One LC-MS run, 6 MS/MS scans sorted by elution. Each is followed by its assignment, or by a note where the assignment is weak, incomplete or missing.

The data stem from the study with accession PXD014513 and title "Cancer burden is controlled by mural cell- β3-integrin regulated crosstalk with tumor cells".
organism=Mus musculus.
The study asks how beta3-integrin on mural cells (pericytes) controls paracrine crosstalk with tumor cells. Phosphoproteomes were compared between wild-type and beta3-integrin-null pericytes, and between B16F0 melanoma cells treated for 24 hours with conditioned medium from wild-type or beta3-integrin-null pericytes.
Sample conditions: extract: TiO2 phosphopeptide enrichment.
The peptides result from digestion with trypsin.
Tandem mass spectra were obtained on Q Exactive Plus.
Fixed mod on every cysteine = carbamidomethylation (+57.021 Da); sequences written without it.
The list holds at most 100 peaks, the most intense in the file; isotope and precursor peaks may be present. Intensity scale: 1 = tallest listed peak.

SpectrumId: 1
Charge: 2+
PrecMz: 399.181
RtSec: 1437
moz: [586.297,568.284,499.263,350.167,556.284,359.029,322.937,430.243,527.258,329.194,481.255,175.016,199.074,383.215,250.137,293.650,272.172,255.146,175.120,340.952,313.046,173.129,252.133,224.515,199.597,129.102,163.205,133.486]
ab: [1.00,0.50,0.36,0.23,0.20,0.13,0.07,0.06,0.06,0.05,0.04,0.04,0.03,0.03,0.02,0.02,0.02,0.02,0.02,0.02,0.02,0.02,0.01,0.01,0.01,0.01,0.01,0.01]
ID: LSS[Phospho]TGPR
Match probability: 95%
Mods: phosphorylation on S3
Formula: C29H53N10O14P
Explained peaks:
| m/z | ion |
|---|---|
| 175.12 | y1 |
| 272.17 | y2 |
| 329.19 | y3 |
| 430.24 | y4 |
| 255.15 | y2-NH3 |
| 499.26 | y5-H3PO4 |
| 250.14 | y5-H3PO4^2 |
| 586.30 | y6-H3PO4 |
| 293.65 | y6-H3PO4^2 |
| 173.13 | a2 |

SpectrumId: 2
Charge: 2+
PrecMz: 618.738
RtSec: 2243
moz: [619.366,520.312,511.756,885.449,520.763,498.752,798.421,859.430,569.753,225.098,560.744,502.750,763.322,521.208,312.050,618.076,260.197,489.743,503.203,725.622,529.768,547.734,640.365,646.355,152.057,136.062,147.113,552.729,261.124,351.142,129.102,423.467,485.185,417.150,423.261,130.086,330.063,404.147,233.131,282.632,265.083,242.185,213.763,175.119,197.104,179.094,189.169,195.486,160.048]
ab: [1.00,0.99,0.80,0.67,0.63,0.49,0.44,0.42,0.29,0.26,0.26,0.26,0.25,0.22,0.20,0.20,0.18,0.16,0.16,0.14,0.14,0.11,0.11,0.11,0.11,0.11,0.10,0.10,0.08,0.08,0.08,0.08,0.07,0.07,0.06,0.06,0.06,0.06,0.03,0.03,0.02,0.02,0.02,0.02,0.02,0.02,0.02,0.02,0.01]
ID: HSGS[Phospho]TS[Phospho]PYLK
Match probability: 50%
Alternatives: HS[Phospho]GSTS[Phospho]PYLK 25%; HSGS[Phospho]T[Phospho]SPYLK 10%; HSGST[Phospho]S[Phospho]PYLK 5%
Same sequence; the site is what is uncertain.
Explained peaks (first sequence):
| m/z | ion |
|---|---|
| 147.11 | y1 |
| 260.20 | y2 |
| 423.26 | y3 |
| 520.31 | y4 |
| 225.10 | b2 |
| 129.10 | y1-H2O |
| 130.09 | y1-NH3 |
| 242.19 | y2-H2O |
| 351.14 | b4-H3PO4 |
| 197.10 | a2 |
| 569.75 | prec-H3PO4^2 |

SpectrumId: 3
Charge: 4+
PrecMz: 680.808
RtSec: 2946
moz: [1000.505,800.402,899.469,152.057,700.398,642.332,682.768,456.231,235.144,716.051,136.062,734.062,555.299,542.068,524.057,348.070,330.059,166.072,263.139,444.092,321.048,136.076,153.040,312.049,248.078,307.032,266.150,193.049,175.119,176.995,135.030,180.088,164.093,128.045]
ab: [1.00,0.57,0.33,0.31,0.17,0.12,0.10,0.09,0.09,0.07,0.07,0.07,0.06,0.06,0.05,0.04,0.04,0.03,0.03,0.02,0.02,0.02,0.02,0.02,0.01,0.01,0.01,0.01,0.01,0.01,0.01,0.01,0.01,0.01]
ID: S[Phospho]RS[Phospho]PLDKDAYAPSSSVVGTSVGSHR
Match probability: 35%
Alternatives: SRS[Phospho]PLDKDAY[Phospho]APSSSVVGTSVGSHR 15%; S[Phospho]RSPLDKDAY[Phospho]APSSSVVGTSVGSHR 5%; SRS[Phospho]PLDKDAYAPS[Phospho]SSVVGTSVGSHR 5%; other 40%
Same sequence; the site is what is uncertain.
Explained peaks (first sequence):
| m/z | ion |
|---|---|
| 175.12 | y1 |
| 456.23 | y4 |
| 555.30 | y5 |
| 642.33 | y6 |
| 800.40 | y8 |
| 899.47 | y9 |
| 682.77 | b11^2 |
| 136.08 | Imm-Y |

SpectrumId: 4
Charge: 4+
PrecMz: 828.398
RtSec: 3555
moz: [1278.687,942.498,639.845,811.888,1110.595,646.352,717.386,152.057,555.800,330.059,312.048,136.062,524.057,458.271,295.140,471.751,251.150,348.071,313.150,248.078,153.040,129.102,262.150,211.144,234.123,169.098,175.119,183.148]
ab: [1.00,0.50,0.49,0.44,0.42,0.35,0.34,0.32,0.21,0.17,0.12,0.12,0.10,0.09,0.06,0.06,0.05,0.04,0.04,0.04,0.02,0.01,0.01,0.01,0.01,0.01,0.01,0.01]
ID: LHDDEAMETEKPLLPSQPAVS[Phospho]PQASTPVSR
Match probability: 90%
Mods: phosphorylation on S21
Formula: C138H225N38O52PS
Explained peaks:
| m/z | ion |
|---|---|
| 175.12 | y1 |
| 262.15 | y2 |
| 458.27 | y4 |
| 646.35 | y6 |
| 717.39 | y7 |
| 942.50 | y9 |
| 471.75 | y9^2 |
| 251.15 | b2 |
| 811.89 | b14^2 |
| 1110.60 | y11-H3PO4 |
| 555.80 | y11-H3PO4^2 |
| 1278.69 | y13-H3PO4 |
| 639.85 | y13-H3PO4^2 |
| 169.10 | PA internal |
| 183.15 | PL-CO internal |
| 211.14 | PL internal |
| 295.14 | PSQ-H2O internal |
| 313.15 | PSQ internal |

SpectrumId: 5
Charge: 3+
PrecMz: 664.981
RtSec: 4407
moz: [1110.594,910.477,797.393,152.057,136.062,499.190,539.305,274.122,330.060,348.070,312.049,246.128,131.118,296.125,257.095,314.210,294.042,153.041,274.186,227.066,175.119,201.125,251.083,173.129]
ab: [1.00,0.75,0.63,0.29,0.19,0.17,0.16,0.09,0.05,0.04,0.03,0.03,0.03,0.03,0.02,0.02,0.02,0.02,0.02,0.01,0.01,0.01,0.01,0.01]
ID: LCLS[Phospho]PTMSIIEEHQVR
Match probability: 90%
Mods: phosphorylation on S4
Formula: C81H138N23O29PS2
Explained peaks:
| m/z | ion |
|---|---|
| 175.12 | y1 |
| 274.19 | y2 |
| 539.31 | y4 |
| 797.39 | y6 |
| 910.48 | y7 |
| 1110.59 | y9 |
| 274.12 | b2 |
| 246.13 | a2 |
| 173.13 | SI-CO internal |
| 201.13 | SI internal |
| 314.21 | SII internal |

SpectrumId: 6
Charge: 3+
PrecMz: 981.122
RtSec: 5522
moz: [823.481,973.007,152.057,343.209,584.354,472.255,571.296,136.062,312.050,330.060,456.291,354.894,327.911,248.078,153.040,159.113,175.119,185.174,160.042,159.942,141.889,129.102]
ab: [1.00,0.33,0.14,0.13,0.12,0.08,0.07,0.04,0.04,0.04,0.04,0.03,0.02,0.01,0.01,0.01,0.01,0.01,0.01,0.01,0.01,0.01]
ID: SVTDYDFAPFLNNS[Phospho]PQQNPAAQLPAR
Match probability: 55%
Alternatives: other 45%
Explained peaks:
| m/z | ion |
|---|---|
| 175.12 | y1 |
| 343.21 | y3 |
| 456.29 | y4 |
| 584.35 | y5 |
| 823.48 | y8 |
| 973.01 | y18-H3PO4^2 |
| 159.11 | a2 |
| 472.26 | PFLN internal |